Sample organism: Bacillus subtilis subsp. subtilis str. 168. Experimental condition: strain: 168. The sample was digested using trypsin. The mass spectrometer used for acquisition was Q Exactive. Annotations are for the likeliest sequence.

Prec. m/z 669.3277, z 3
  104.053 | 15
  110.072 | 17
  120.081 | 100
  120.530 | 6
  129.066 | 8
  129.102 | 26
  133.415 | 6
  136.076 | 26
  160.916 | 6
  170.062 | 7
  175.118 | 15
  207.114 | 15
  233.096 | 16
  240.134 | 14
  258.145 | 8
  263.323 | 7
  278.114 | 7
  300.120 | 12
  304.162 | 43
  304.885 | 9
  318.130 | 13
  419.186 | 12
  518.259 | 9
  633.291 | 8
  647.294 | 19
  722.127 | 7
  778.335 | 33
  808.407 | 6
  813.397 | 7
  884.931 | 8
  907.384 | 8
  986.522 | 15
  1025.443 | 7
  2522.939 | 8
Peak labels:
- y1, 175.12
- y2, 304.16
- y3, 419.19
- y4, 518.26
- y5, 647.29
- y6, 778.34
- y7, 907.38
- b3, 258.15
- b10, 986.52
- b3-H2O, 240.13
- M immonium, 104.05
Candidate: GSITLDGKDVLEMEVDER
Confidence: 99%
Alternative assignments: n/a
Modified residues: none | Formula: C83H140N22O33S | Share of listed intensity explained: 36% | Protein match: Vegetative protein 296 (sufC, P80866) | Residues: 62-79 | Species: Bacillus subtilis | Stretches of unproven order: G1-I3, T4-V10